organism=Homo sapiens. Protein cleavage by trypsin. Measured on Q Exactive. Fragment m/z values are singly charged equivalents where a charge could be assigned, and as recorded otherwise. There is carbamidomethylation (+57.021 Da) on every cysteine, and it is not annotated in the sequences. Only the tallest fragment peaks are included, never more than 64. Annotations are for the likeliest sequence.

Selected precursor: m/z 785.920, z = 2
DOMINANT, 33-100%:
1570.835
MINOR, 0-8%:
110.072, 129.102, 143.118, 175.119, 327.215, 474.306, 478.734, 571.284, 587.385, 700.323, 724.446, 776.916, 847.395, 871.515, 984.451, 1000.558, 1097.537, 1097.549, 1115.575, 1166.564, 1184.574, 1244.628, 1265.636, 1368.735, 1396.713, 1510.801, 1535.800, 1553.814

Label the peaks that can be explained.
{"1570.835": "precursor", "175.119": "y1", "984.451": "b8", "571.284": "b5", "1000.558": "y8", "871.515": "y7", "1244.628": "y10", "1166.564": "b10-H2O", "1184.574": "b10", "110.072": "imm. H", "1265.636": "b11-H2O", "143.118": "a2", "724.446": "y6", "1097.537": "b9", "847.395": "b7", "1396.713": "b12", "474.306": "y4", "700.323": "b6", "1115.575": "y9", "587.385": "y5", "776.916": "precursor-H2O 2+", "1368.735": "a12", "327.215": "b3"}

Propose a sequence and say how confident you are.
GLREDEFHISVIR
Est. probability: 0.99
Runners-up: none

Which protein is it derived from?
Choline kinase alpha (CHKA, P35790), residues 105 to 117.